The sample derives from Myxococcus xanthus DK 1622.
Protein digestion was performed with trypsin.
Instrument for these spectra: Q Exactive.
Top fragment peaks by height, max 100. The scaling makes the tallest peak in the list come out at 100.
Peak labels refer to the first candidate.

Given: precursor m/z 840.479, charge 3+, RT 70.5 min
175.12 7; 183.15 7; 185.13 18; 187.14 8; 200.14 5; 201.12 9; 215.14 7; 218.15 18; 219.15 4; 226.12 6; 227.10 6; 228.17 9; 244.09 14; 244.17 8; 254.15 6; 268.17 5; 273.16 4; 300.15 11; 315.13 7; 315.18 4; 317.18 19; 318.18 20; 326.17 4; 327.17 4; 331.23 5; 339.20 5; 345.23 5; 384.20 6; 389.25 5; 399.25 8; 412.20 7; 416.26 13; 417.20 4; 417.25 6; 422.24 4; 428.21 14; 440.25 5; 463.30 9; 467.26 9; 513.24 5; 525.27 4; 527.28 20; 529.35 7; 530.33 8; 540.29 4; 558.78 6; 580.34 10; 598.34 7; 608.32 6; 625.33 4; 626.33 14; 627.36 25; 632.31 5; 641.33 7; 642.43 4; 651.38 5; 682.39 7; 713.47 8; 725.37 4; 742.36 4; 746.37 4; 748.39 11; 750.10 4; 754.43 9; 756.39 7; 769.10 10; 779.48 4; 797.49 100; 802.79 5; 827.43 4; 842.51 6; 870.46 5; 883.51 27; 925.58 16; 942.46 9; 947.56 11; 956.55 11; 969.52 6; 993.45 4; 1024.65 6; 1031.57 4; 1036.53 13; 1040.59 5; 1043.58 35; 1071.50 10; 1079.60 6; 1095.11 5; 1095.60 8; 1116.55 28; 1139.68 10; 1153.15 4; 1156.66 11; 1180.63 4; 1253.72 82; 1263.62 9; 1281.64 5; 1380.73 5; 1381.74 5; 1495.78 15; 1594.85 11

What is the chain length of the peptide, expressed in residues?
The peptide is 24 residues long.

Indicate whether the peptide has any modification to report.
No, there is none to report.

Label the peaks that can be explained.
218.15 = y2 +AK; 331.23 = y3 +I; 530.33 = y5 +AQ; 797.49 = y8 +PAV; 399.25 = y8^2; 925.58 = y9 +K; 463.30 = y9^2; 1024.65 = y10 +V; 1139.68 = y11 +D; 883.51 = y17^2; 947.56 = y18^2 +K; 1040.59 = y19^2 +W; 750.10 = y21^3 +PA; 1153.15 = y22^2 +G; 769.10 = y22^3; 802.79 = y23^3 +T; 215.14 = b2 +LT; 440.25 = b5 +GPA; 626.33 = b6 +W; 754.43 = b7 +K; 1079.60 = b10 +PEV; 540.29 = b10^2; 1180.63 = b11 +T; 1495.78 = b14 +SLD; 748.39 = b14^2; 1594.85 = b15 +V; 1095.11 = b21^2; 200.14 = y2-H2O; 201.12 = y2-NH3; 254.15 = b3-H2O; 422.24 = b5-H2O; 608.32 = b6-H2O; 625.33 = b12-H2O^2; 187.14 = a2; 244.17 = a3; 598.34 = a6; 226.12 = internal GPA; 268.17 = internal PAV; 326.17 = internal PEV; 327.17 = internal TGPA; 339.20 = internal PAVA; 412.20 = internal GPAW; 417.20 = internal EVTS; 580.34 = internal PAVAQI; 1095.60 = b21^2 iso1

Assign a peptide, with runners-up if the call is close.
LTGPAWKPEVTSLDVKPAVAQIAK
Estimated confidence: 0.99
Further peaks fit a co-eluting peptide: VAFVFPGQGSQAVGMGK (2+), giving 318.18 = b3; 417.25 = b4; 1116.55 = y12; 1263.62 = y13